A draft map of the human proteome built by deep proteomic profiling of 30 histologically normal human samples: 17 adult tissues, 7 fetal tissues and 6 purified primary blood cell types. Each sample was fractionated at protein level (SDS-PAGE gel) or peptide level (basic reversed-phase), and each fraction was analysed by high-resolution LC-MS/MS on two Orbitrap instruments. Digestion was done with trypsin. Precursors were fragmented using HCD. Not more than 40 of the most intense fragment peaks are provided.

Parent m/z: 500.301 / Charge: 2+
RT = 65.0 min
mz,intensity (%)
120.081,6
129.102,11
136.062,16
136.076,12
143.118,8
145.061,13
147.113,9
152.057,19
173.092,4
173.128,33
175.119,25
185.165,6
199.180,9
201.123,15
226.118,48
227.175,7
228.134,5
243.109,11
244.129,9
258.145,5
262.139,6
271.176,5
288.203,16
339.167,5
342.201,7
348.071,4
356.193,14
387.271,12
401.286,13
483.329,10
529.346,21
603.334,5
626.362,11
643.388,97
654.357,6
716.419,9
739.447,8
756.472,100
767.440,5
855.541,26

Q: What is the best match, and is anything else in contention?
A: [Carbamyl]-TVLNQILR - 99%

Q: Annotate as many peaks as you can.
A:
b1: 145.06
y1: 175.12
internal IL-CO: 199.18
b2-H2O: 226.12
internal IL: 227.18
internal LN: 228.13
internal NQ: 243.11
b2: 244.13
y2-NH3: 271.18
y2: 288.20
internal LNQ: 356.19
y3: 401.29
y4: 529.35
y5-NH3: 626.36
y5: 643.39
y6-NH3: 739.45
y6: 756.47
y7: 855.54

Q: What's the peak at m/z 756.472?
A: Peak at m/z 756.472, assigned y6: the last 6 residues (LNQILR), charge 1+.

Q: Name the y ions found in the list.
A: y1, y2, y3, y4, y5, y6 and y7.

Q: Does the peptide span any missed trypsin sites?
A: Zero missed sites.